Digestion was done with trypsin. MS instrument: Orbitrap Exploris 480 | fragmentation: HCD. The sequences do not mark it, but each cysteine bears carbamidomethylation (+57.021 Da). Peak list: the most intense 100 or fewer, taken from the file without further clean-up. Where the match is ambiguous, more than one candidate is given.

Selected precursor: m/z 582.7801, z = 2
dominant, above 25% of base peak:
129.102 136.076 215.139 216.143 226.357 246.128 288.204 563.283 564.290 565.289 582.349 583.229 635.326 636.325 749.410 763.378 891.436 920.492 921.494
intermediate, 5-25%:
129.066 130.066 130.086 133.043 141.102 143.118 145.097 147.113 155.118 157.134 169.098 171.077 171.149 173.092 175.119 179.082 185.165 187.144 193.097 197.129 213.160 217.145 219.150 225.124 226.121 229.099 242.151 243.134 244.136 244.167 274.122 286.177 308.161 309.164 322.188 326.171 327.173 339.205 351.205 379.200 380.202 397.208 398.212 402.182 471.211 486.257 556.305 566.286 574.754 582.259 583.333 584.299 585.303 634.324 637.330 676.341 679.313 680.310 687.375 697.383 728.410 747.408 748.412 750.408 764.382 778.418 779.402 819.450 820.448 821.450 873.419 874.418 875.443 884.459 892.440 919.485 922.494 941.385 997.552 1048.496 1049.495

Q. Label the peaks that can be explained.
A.
| m/z | ion |
|---|---|
| 246.128 | a2 |
| 891.436 | y7 |
| 763.378 | y6 |
| 288.204 | y2 |
| 175.119 | y1 |
| 274.122 | b2 |
| 892.440 | y7 13C |
| 133.043 | a1 |
| 764.382 | y6 13C |
| 676.341 | y5 |
| 402.182 | b3 |
| 873.419 | y7-H2O |

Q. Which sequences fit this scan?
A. CLQSLCDLR
Estimated confidence: 99%
Close rivals: none
Probably co-isolated: EITALAPSTMK, charge 2, m/z 581.31; its peaks: y1 147.113, b2 243.134, y3 379.200, y5 563.283, y6 634.324, y7 747.408